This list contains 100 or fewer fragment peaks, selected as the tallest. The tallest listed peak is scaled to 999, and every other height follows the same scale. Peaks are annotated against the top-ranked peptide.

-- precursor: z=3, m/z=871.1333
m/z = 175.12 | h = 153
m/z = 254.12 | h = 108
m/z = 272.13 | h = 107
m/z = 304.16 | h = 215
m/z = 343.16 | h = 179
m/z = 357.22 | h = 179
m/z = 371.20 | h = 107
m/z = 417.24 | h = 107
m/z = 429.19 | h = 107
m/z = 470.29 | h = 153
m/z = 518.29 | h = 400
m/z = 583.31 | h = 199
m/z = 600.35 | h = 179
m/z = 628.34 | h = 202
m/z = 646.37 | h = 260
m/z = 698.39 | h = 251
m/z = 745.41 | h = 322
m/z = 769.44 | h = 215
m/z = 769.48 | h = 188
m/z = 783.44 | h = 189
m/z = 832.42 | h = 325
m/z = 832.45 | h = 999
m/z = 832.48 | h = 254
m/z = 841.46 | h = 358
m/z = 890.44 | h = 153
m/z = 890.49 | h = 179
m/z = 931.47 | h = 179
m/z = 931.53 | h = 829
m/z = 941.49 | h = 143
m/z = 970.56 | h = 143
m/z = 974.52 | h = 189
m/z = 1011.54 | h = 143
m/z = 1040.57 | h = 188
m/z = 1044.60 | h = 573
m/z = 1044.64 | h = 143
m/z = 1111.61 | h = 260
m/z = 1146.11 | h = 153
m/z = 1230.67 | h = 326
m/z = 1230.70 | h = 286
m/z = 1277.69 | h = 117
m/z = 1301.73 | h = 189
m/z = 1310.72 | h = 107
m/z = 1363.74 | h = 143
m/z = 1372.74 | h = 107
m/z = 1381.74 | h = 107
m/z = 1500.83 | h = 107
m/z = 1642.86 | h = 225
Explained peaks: 175.12: y1 +R, 304.16: y2 +E, 417.24: y3 +I, 518.29: y4 +T, 745.41: y6 +VQ, 832.45: y7 +S, 931.53: y8 +V, 1044.60: y9 +L, 1230.67: y11 +GE, 1372.74: y13 +AA, 1500.83: y14 +Q, 1642.86: y16 +AA, 357.22: b4, 470.29: b5 +L, 769.44: b8 +EVA, 1040.57: b11 +AEA, 1111.61: b12 +A, 1381.74: b15 +QAA, 628.34: y5-H2O, 1363.74: b15-H2O
Rank 1: ALTALEVAAEAAQAAGELVSVQTIER [almost certain, 99%]
Chemical formula: C112H191N31O40; Calculated monoisotopic mass: 2610.3865 Da; Error: -3.2 ppm; Intensity explained: 54%; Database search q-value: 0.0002

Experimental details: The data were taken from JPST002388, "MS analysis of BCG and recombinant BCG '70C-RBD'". Conditions of this sample: organism: Mycobacterium bovis BCG; medium: Sauton medium; extract: SDS-PAGE gel band, in-gel trypsin digest. The enzyme used for digestion was trypsin. Instrument = TripleTOF 5600.